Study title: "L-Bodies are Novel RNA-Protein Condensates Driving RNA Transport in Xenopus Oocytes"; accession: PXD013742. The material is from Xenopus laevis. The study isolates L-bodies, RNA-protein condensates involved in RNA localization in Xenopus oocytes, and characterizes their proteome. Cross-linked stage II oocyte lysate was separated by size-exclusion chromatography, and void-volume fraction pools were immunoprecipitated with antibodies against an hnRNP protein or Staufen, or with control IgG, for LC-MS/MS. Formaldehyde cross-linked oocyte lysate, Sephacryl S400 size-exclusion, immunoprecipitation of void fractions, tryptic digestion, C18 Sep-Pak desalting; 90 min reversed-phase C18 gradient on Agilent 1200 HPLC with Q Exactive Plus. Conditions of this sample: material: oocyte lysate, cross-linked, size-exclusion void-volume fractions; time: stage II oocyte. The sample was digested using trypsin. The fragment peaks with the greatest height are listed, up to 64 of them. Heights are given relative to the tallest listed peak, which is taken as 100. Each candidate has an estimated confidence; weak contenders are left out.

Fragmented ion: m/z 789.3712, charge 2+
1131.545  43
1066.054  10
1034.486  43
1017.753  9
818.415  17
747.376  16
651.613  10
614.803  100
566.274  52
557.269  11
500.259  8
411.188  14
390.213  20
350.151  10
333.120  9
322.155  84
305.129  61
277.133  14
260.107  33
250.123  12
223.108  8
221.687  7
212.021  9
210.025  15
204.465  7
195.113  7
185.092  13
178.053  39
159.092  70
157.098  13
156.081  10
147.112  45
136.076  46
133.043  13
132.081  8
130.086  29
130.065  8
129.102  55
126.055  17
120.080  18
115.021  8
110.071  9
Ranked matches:
#1 WYPPSEATQQGWK (0.99)
Modifications: none | Molecular formula: C74H100N18O21 | Calculated monoisotopic mass: 1576.7310 Da | Share of listed intensity explained: 68% | Bonds covered: 7 of 12 | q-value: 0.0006 | Observed mass: 1576.728 Da
Ions assigned:
y(11)++	614.803
a(2)	322.155
W immonium	159.092
y(1)-H2O	129.102
y(10)++	566.274
Y immonium	136.076
y(1)	147.112
y(9)	1034.486
y(10)	1131.545
y(1)-NH3	130.086
y(3)	390.213
y(7)	818.415
y(6)	747.376
internal PPSE	411.188
internal PS-CO	157.098
internal PS	185.092
y(10)-H2O++	557.269
b(2)	350.151
y(4)-H2O	500.259
internal PP	195.113